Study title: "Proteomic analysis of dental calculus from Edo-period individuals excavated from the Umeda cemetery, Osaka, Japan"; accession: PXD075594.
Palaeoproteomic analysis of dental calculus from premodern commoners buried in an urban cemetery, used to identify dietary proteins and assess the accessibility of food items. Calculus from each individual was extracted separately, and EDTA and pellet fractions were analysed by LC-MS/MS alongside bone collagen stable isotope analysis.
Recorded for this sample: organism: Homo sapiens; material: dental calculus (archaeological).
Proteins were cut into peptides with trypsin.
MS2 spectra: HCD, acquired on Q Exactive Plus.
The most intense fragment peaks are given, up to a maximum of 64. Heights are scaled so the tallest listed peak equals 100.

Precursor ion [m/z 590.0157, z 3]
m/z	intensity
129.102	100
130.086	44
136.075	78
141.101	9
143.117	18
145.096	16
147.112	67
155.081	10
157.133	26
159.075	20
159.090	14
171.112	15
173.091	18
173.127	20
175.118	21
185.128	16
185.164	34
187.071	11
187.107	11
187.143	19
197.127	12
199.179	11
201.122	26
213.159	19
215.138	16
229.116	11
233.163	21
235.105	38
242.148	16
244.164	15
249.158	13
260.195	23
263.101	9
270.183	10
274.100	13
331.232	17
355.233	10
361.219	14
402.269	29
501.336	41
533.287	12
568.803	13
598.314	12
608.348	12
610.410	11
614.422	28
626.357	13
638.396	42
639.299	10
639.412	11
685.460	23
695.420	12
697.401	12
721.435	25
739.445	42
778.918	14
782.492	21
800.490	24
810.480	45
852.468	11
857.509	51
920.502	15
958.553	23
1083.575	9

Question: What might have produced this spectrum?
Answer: IVRTPATATGDAIVAALK, 99%

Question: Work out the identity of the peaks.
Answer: [(129.10, "y1-H2O"), (130.09, "y1-NH3"), (143.12, "int. VA-CO"), (145.10, "int. AT-CO"), (147.11, "y1"), (155.08, "int. AT-H2O"), (157.13, "int. AI-CO"), (159.08, "int. TG"), (171.11, "int. VA"), (173.09, "int. AT"), (185.13, "int. AI"), (185.16, "a2"), (187.07, "int. DA"), (213.16, "b2"), (242.15, "int. VAA"), (260.20, "y2"), (274.10, "int. TGD"), (331.23, "y3"), (355.23, "int. AIVA"), (361.22, "b7-H2O(2+)"), (402.27, "y4"), (501.34, "y5"), (533.29, "b11-H2O(2+)"), (568.80, "b12-H2O(2+)"), (614.42, "y6"), (638.40, "b6"), (685.46, "y7"), (721.44, "b7-H2O"), (739.45, "b7"), (800.49, "y8"), (810.48, "b8"), (857.51, "y9"), (958.55, "y10"), (1083.58, "b11")]

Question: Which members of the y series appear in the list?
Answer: y1, y2, y3, y4, y5, y6, y7, y8, y9 and y10.

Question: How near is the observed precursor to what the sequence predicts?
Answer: Computed m/z 590.0158, giving -0.1 ppm error.

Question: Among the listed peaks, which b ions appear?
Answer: b2, b6, b7, b8 and b11.